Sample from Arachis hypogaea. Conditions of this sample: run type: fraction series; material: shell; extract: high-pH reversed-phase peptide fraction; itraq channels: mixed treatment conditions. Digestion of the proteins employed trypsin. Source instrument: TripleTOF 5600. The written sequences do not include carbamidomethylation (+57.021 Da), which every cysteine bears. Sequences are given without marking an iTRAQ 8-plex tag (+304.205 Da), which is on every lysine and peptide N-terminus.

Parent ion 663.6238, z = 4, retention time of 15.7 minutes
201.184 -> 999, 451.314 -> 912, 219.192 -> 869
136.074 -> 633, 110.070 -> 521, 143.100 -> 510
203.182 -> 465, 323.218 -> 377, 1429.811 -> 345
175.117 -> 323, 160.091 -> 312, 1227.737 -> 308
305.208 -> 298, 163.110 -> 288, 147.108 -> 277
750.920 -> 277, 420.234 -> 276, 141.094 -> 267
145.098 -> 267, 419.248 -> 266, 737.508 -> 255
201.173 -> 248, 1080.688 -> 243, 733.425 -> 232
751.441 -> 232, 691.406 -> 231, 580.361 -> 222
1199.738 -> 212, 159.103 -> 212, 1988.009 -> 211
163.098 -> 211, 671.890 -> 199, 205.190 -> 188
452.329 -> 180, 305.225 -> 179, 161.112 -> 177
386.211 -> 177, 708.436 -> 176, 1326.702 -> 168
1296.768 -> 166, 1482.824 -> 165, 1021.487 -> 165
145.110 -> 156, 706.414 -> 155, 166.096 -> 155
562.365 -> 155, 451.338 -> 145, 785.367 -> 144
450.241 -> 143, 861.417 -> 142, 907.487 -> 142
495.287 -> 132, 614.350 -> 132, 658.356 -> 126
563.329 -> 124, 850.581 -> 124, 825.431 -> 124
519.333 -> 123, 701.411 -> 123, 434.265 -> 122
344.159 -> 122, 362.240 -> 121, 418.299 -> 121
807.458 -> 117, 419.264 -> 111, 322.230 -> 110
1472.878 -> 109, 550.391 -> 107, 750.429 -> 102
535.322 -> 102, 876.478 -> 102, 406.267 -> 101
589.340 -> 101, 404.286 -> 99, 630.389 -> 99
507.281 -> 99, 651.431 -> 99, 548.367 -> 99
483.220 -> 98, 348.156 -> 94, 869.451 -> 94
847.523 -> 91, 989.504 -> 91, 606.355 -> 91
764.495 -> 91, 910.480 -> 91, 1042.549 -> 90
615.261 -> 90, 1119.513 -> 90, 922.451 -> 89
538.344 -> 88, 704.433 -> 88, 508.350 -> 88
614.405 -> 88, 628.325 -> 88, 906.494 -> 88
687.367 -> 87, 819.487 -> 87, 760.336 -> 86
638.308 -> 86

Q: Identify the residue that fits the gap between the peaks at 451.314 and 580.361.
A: Spacing 129.047 -> glutamate (E), residue mass 129.043.

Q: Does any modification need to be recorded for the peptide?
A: Yes, the peptide has deamidation on N6.

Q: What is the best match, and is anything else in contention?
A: KITEFN[+0.9840]SALQSDQEK, probability 0.98

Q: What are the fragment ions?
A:
* 451.314 = y1
* 1429.811 = b7
* 1227.737 = b5
* 305.208 = cleaved tag
* 750.920 = b8^2
* 737.508 = b1
* 1080.688 = b4
* 691.406 = y3-NH3
* 580.361 = y2
* 671.890 = b6^2
* 1482.824 = b8-H2O
* 1021.487 = y6-NH3
* 706.414 = b7-H2O^2
* 563.329 = y2-NH3
* 850.581 = b2
* 807.458 = b9^2
* 910.480 = y5
* 906.494 = b11-NH3^2

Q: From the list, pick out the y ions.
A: y1, y2 and y5.

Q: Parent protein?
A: Phospholipase A-2-activating protein (Ahy_B03g068150, A0A445A8S8), residues 592 to 606.

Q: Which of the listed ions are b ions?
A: b1, b2, b4, b5, b6, b7, b8 and b9.